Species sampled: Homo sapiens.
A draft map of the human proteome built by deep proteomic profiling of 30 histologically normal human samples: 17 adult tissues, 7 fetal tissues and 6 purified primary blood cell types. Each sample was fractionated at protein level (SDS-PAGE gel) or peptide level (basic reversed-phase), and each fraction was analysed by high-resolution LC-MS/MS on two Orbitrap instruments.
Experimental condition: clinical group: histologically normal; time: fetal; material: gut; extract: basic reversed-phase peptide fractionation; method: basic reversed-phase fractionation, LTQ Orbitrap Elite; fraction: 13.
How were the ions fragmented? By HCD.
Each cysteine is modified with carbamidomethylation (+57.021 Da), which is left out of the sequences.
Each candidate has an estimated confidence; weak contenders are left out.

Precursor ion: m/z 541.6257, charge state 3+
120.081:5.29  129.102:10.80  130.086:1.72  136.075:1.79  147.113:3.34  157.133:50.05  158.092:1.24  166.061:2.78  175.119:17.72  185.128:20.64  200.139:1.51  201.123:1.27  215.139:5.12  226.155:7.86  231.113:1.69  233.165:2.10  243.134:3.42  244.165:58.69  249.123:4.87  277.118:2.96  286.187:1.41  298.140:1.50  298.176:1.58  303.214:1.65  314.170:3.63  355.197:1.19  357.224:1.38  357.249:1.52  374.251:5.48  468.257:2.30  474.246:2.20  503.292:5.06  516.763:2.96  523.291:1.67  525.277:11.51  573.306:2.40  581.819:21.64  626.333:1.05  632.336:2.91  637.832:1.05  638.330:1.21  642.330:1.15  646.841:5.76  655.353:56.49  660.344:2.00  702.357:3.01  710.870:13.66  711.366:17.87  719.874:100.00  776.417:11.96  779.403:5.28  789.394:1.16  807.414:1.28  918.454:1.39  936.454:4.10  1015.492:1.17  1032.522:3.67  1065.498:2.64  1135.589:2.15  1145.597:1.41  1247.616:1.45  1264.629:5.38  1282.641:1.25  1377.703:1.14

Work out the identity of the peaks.
y1 175.12, y2 303.21, y3 374.25, y4 503.29, y5 632.34, y6 779.40, y7++ 468.26, y8++ 525.28, y9++ 581.82, y10++ 655.35, y11++ 719.87, y12++ 776.42, b2 185.13, b3 314.17, y1-NH3 158.09, y2-NH3 286.19, y3-NH3 357.22, y8-NH3 1032.52, y8-NH3++ 516.76, y9-NH3 1145.60, y9-NH3++ 573.31, y10-NH3++ 646.84, y11-H2O++ 710.87, y11-NH3++ 711.37, a2 157.13, internal AK 200.14, internal LE-CO 215.14, internal LE 243.13, internal EF-CO 249.12, internal EF 277.12, imm. F 120.08

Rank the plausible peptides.
ALEFLNRFEEAKR
Conf.: near certain, 99%

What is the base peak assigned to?
The ion observed at m/z 719.874 is y11++. It represents the last 11 residues (EFLNRFEEAKR), charge 2+.

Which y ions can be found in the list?
y1, y2, y3, y4, y5, y6, y7, y8, y9, y10, y11 and y12.

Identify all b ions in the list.
b2 and b3.

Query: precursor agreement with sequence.
m/z calculated: 541.6265. Resulting error: -1.5 ppm.